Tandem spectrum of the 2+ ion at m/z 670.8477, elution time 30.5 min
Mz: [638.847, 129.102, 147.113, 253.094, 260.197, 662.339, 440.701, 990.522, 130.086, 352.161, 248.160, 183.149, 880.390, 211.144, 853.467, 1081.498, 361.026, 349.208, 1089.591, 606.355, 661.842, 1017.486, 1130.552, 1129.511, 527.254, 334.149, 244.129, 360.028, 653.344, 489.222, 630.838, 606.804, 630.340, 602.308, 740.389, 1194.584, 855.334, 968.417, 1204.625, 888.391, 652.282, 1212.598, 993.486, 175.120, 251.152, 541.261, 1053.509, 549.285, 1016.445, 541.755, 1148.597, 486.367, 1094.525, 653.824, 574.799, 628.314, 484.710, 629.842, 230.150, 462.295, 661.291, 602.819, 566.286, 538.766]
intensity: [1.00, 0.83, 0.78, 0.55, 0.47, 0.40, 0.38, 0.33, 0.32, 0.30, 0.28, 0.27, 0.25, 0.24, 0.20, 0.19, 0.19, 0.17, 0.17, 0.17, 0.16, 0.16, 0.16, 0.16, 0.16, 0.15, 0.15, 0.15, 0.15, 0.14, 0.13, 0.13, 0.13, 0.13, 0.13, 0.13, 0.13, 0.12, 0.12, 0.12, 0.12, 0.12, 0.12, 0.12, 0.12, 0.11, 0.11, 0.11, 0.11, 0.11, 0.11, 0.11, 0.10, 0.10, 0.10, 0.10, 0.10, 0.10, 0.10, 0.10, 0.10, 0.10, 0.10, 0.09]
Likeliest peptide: KDQQM[+15.9949]ADLILK, carrying a sodium ion in place of a proton (+21.982 Da) at an undetermined site 90%
Neutral mass: 1339.681 Da
Fragment assignments:
y1-H2O+: 129.102
y1-NH3+: 130.086
y1+: 147.113
b2+: 244.129
y2+: 260.197
b8++: 484.710
y4+: 486.367
b9++: 541.261
y9++: 549.285
y10-CH4SO++: 574.799
y5-NH3+: 606.355
y10++: 606.804
precursor-CH4SO++: 638.847
precursor-H2O++: 661.842
precursor-NH3++: 662.339
b7+: 855.334
b8+: 968.417
a9+: 1053.509
b9+: 1081.498
y10-CH4SO+: 1148.597
b10+: 1194.584
y10+: 1212.598

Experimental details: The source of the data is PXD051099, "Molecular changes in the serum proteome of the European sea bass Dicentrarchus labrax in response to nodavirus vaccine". The sample material stems from Dicentrarchus labrax. Serum proteins run briefly into SDS-PAGE, excised as a single band, trypsin digested; peptides separated by reverse-phase nanoLC (Vanquish Neo) and analysed label-free on an Orbitrap Exploris 480. Experimental condition: material: blood serum. Proteins were subjected to digestion with trypsin. Mass spectrometer used: Orbitrap Exploris 480.